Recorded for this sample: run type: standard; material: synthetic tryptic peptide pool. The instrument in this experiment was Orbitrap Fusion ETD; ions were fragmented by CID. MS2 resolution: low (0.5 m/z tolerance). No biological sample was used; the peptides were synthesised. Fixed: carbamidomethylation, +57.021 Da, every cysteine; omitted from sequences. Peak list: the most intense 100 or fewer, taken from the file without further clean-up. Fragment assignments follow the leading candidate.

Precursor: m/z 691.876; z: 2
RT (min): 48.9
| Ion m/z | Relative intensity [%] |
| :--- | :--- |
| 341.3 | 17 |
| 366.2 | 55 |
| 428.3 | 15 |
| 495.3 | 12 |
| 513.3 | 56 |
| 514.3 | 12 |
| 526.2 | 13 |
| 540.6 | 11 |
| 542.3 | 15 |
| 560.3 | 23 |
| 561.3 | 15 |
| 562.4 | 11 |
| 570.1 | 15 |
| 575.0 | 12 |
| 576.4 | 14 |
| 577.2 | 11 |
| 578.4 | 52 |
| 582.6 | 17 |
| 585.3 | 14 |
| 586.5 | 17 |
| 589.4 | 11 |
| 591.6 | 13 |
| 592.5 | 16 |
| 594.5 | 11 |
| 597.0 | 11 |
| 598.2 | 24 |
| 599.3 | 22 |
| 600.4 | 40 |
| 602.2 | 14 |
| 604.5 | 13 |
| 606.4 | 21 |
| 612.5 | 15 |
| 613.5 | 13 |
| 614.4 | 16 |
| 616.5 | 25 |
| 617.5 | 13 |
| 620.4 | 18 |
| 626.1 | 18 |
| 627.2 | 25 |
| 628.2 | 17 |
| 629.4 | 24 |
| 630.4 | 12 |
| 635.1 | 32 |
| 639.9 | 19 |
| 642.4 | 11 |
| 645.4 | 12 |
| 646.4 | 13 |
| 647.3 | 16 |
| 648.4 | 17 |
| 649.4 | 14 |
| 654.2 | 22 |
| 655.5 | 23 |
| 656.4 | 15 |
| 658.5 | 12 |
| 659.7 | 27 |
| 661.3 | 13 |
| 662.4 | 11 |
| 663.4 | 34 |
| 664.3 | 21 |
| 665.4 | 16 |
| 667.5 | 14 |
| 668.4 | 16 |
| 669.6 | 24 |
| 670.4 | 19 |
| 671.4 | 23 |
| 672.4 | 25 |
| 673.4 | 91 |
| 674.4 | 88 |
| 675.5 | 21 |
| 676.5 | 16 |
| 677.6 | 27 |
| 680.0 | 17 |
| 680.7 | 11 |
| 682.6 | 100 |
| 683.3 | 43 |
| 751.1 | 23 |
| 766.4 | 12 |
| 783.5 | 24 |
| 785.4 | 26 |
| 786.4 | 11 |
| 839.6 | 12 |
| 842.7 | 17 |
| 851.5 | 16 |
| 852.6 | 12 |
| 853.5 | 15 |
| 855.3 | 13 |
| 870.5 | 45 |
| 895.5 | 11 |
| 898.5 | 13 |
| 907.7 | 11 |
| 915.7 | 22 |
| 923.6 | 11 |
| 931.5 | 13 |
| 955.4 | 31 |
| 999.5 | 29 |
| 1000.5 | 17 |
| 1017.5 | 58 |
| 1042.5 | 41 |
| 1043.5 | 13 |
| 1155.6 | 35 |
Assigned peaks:
- 366.2: y3 +PLH
- 513.3: y4 +F
- 600.4: y5 +S
- 671.4: y6 +A
- 785.4: y7 +N
- 898.5: y8 +L
- 955.4: y9 +G
- 1042.5: y10 +S
- 1155.6: y11 +L
- 578.4: y11++
- 635.1: y12++ +I
- 341.3: b3 +NIL
- 428.3: b4 +S
- 783.5: b8
- 870.5: b9 +S
- 1017.5: b10 +F
- 495.3: y4-H2O
- 766.4: b8-NH3
- 853.5: b9-NH3
- 999.5: b10-H2O
- 682.6: precursor-H2O++
- 514.3: y4 iso1
- 786.4: y7 iso1
- 1043.5: y10 iso1
Best candidate: NILSGLNASFPLH [near certain, 99%]
Mods: none
Cleavages seen: 10 of 12
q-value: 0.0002